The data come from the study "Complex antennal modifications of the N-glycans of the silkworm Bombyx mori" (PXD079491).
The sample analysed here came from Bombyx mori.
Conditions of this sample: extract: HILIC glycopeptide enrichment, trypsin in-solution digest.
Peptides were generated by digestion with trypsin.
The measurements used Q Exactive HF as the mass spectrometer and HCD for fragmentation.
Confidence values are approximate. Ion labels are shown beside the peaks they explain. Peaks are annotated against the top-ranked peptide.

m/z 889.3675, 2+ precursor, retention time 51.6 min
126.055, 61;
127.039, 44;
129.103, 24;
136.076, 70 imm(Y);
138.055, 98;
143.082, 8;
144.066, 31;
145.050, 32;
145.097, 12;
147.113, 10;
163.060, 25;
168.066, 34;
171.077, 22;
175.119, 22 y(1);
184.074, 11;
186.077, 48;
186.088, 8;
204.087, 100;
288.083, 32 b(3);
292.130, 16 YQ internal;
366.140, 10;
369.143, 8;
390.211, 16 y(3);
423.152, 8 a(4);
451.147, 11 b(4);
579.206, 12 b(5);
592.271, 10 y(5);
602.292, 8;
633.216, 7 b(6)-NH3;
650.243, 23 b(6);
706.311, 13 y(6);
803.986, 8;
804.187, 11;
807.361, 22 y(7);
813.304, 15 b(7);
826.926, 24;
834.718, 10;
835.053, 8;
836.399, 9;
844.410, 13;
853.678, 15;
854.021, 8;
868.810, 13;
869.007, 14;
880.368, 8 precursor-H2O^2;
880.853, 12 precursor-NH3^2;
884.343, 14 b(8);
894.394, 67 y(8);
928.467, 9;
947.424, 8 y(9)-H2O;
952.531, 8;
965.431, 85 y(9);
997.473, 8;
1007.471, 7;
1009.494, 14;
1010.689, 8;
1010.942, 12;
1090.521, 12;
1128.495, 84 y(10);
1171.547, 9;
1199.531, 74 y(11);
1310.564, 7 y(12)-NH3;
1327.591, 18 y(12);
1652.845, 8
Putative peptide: DGDYQAYASTNSDTNR
Estimated probability: 0.99
Mods: none; Formula: C71H104N22O32; Mass error: +1.0 ppm; Bonds covered: 11 of 15; Observed mass: 1776.720 Da; Order taken from the database: D1-D3, S12-D13, T14-N15